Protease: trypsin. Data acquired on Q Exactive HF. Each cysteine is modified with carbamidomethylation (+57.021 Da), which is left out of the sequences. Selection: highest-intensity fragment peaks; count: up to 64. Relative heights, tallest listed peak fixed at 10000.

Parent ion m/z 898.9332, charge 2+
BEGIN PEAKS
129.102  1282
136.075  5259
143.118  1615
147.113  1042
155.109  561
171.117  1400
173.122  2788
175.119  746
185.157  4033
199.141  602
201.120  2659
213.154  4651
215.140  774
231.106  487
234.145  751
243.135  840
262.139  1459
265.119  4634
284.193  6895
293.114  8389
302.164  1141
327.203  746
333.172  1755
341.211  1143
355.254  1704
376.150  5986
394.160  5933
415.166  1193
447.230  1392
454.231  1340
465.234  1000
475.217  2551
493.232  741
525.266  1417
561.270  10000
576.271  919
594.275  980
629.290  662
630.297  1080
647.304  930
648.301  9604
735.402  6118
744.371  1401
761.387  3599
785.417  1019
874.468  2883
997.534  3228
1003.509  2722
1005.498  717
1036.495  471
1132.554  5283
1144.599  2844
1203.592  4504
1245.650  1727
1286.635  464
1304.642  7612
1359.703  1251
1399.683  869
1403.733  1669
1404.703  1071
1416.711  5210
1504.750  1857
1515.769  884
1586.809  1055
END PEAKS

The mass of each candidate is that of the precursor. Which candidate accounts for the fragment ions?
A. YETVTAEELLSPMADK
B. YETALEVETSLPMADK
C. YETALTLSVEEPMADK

Chosen: A (YETVTAEELLSPMADK). Matched b and y ions per candidate: 17 for A, 10 for B and 8 for C.

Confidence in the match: 99%
Interpreted peaks: 561.270 y5, 648.301 y6, 293.114 b2, 1304.642 y12, 376.150 b3-H2O, 394.160 b3, 1132.554 y10, 136.075 immonium Y, 265.119 a2, 1203.592 y11, 761.387 y7, 874.468 y8, 1003.509 y9, 475.217 b4-H2O, 1504.750 y14, 333.172 y3, 262.139 y2, 744.371 y7-NH3, 129.102 y1-H2O, 415.166 internal PMAD, 630.297 y6-H2O, 147.113 y1, 465.234 a4, 594.275 b5, 647.304 b6-H2O, 576.271 b5-H2O, 243.135 internal EL, 215.140 internal EL-CO, 493.232 b4, 1036.495 b9, 1286.635 y12-H2O